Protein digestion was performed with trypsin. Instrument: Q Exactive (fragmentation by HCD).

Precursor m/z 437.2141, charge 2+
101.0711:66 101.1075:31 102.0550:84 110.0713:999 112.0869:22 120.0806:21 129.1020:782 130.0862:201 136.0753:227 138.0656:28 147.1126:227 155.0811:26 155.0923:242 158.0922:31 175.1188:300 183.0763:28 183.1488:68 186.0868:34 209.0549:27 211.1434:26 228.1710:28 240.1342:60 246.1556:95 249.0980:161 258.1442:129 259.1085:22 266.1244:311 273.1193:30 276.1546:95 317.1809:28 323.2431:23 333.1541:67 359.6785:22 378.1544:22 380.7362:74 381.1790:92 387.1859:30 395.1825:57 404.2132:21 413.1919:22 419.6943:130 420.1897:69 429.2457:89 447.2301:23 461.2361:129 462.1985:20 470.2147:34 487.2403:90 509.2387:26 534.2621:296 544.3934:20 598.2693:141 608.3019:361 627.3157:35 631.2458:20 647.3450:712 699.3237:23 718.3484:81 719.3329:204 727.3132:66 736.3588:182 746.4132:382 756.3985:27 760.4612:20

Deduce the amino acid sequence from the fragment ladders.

A precursor at m/z 437.2141 with charge 2+ means a neutral mass of 872.414 Da.

y-ion ladder, read starting at the C-terminus, from H2O plus a proton (19.018):
y1 147.1126: +128.0948 = K
y2 276.1546: +129.0420 = E
y3 404.2132: +128.0586 = Q
y4 461.2361: +57.0229 = G
y5 608.3019: +147.0658 = F
y6 736.3588: +128.0569 = Q
Remainder from the last y ion to MH+: 137.06 = H

b ladder, starting at 1.007 for a proton, read from the N-terminus:
b2 266.1244: +265.1171 = possibly H + Q
b3 413.1919: +147.0675 = F
b4 470.2147: +57.0228 = G
b5 598.2693: +128.0546 = Q
b6 727.3132: +129.0439 = E
Subtracting water and the last b ion from MH+: 128.10 = K

Assigned peptide HQFGQEK, theoretical mass 872.414 Da.

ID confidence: very high
Assigned peaks:
110.0713  imm(H)
129.1020  y1-H2O
608.3019  y5
266.1244  b2
147.1126  y1
719.3329  y6-NH3
130.0862  y1-NH3
736.3588  y6
249.0980  b2-NH3
598.2693  b5
461.2361  y4
258.1442  y2-H2O
276.1546  y2
102.0550  imm(E)
718.3484  y6-H2O
333.1541  QFG internal
101.0711  imm(Q)
727.3132  b6
395.1825  b3-H2O
470.2147  b4
186.0868  GQ internal
158.0922  GQ-CO internal
101.1075  imm(K)
387.1859  y3-NH3
699.3237  a6
413.1919  b3
359.6785  y6-H2O 2+
120.0806  imm(F)
404.2132  y3
462.1985  FGQE internal